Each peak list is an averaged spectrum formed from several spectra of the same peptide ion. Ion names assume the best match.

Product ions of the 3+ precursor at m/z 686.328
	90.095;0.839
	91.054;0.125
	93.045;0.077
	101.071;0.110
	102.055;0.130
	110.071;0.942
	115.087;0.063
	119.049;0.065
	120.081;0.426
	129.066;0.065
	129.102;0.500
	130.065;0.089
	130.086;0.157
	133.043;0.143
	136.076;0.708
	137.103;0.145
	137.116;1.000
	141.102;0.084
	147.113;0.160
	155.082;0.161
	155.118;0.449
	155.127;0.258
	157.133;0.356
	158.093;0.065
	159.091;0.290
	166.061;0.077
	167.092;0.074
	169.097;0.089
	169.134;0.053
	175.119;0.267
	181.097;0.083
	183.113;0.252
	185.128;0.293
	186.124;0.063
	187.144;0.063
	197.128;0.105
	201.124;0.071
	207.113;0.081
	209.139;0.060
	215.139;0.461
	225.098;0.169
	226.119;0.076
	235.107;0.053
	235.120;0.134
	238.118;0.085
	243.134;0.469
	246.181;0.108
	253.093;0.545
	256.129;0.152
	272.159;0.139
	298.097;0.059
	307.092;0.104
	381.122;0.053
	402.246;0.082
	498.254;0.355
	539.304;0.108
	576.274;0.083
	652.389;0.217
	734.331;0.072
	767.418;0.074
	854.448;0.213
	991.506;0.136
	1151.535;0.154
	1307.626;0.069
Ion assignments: y(1) 175.119, y(3) 402.246, y(4) 539.304, y(5) 652.389, y(6) 767.418, y(7) 854.448, y(8) 991.506, y(9) 1151.535, y(9)^2 576.274, y(11) 1307.626, y(12)^2 734.331, b(2) 243.134, y(1)-17 158.093, a(2) 215.139, internal YC[+57.0215]G 381.122, imm Q 101.071, imm E 102.055, imm H 110.071, imm C(cam) 133.043, imm Y 136.076
Proposed peptide: IEIAYC[+57.0215]GVC[+57.0215]HSDLHQVR - 0.65 or IEIAYC[+57.0215]GVC[+57.0215]HSDIHQVR - 0.35

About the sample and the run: Sample organism: Escherichia coli. Peptides were fragmented with HCD.